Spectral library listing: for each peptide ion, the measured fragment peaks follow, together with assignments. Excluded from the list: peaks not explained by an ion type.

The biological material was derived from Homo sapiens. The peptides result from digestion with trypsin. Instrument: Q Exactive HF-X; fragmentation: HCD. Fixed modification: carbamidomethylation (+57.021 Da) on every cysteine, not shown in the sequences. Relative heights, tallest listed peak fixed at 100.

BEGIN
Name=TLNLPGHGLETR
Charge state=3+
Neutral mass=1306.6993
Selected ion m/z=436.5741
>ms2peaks
- ion at 110.071, 20 "immonium H"
- ion at 158.092, 6 "y1-NH3"
- ion at 175.119, 61 "y1"
- ion at 187.144, 100 "a2"
- ion at 215.139, 10 "b2"
- ion at 276.166, 15 "y2"
- ion at 356.691, 26 "y6(2+)"
- ion at 385.199, 9 "y7(2+)"
- ion at 424.724, 9 "y8-H2O(2+)"
- ion at 433.728, 53 "y8(2+)"
- ion at 490.271, 11 "y9(2+)"
- ion at 575.315, 23 "y5"
- ion at 769.402, 14 "y7"
- ion at 866.450, 43 "y8"
END
How sure: secure

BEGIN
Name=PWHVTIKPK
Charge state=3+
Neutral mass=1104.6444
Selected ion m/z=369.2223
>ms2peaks
- ion at 110.071, 67 "immonium H"
- ion at 129.102, 100 "y1-H2O"
- ion at 147.113, 22 "y1"
- ion at 159.091, 17 "immonium W"
- ion at 211.102, 12 "b3(2+)"
- ion at 226.155, 36 "y2-H2O"
- ion at 244.165, 61 "y2"
- ion at 256.145, 14 "a2"
- ion at 284.138, 10 "b2"
- ion at 296.148, 9 "internal-WH-CO"
- ion at 311.160, 10 "b5(2+)"
- ion at 324.144, 21 "internal-WH"
- ion at 372.261, 12 "y3"
- ion at 411.763, 17 "y7(2+)"
- ion at 421.200, 54 "b3"
- ion at 485.344, 16 "y4"
- ion at 496.296, 13 "y8-NH3(2+)"
- ion at 586.391, 18 "y5"
- ion at 685.464, 19 "y6"
END
How sure: secure